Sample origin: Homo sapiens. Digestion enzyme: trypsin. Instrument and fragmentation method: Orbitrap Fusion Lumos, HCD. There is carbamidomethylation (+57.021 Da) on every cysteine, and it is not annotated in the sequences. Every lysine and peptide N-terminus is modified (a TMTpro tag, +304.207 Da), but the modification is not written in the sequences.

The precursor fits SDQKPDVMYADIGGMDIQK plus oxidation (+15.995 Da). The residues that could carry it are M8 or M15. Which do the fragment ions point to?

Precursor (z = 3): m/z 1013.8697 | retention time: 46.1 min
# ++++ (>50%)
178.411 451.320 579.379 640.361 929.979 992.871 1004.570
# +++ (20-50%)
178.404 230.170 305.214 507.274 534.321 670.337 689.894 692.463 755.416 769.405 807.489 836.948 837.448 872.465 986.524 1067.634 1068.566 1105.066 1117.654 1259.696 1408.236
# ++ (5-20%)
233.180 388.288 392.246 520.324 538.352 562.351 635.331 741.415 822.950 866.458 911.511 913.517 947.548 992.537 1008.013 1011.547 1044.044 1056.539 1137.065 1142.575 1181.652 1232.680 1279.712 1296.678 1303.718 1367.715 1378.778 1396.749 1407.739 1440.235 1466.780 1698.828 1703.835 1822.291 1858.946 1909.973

The site is M15, that is, SDQKPDVMYADIGGM(+15.99)DIQK. Localization to M15 is in line with b8²⁺ at 755.416, b11²⁺ at 929.979 and y7 at 1068.566; localization to M8 is not.

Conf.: 0.99
Interpreted peaks: 305.214 [cleaved tag], 392.246 [b1], 451.320 [y1], 507.274 [b2], 534.321 [b4²⁺], 562.351 [y2-NH3], 579.379 [y2], 635.331 [b3], 640.361 [b6²⁺], 689.894 [b7²⁺], 692.463 [y3], 755.416 [b8²⁺], 807.489 [y4], 836.948 [b9²⁺], 837.448 [b9²⁺ iso1], 872.465 [b10²⁺], 929.979 [b11²⁺], 947.548 [y6-CH4SO], 986.524 [b12²⁺], 992.537 [p-CH4SO³⁺], 1004.570 [y7-CH4SO], 1011.547 [y6], 1067.634 [b4], 1068.566 [y7], 1117.654 [y8-CH4SO], 1181.652 [y8], 1232.680 [y9-CH4SO], 1279.712 [b6], 1296.678 [y9], 1303.718 [y10-CH4SO], 1367.715 [y10], 1378.778 [b7], 1466.780 [y11-CH4SO], 1858.946 [b11]